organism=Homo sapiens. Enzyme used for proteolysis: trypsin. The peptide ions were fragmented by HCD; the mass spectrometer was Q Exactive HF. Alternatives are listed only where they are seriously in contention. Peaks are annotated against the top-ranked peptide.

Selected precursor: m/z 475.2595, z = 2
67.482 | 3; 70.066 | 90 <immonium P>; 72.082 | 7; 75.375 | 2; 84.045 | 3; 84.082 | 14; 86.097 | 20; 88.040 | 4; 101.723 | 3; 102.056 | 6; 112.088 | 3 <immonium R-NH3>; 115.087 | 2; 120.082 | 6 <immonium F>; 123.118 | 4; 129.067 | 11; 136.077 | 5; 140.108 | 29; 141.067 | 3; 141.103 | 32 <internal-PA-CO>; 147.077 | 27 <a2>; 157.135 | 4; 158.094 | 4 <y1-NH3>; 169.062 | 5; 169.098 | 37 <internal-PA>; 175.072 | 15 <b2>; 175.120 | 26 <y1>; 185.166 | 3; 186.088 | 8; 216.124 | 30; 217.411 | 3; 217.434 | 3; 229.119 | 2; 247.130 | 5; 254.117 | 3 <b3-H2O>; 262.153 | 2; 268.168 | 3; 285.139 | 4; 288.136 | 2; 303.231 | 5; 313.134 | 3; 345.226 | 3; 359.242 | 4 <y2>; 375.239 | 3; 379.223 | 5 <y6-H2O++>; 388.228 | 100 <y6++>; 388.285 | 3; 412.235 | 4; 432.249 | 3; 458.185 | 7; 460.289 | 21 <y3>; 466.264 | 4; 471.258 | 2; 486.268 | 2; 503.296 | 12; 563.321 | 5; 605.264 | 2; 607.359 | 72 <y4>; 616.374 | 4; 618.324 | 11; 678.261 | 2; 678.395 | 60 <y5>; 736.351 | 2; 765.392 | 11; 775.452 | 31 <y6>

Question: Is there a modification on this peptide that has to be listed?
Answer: Yes, it has propionylation on K7.

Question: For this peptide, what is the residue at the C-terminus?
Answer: That is arginine (R).

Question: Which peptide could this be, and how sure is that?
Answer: SSPAFTK(prop)R (90%)

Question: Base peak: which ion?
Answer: Peak at m/z 388.228, assigned y6++: the last 6 residues (PAFTKR), charge 2+.

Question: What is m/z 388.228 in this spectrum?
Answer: m/z 388.228 corresponds to y6++, i.e. the last 6 residues (PAFTKR), charge 2+.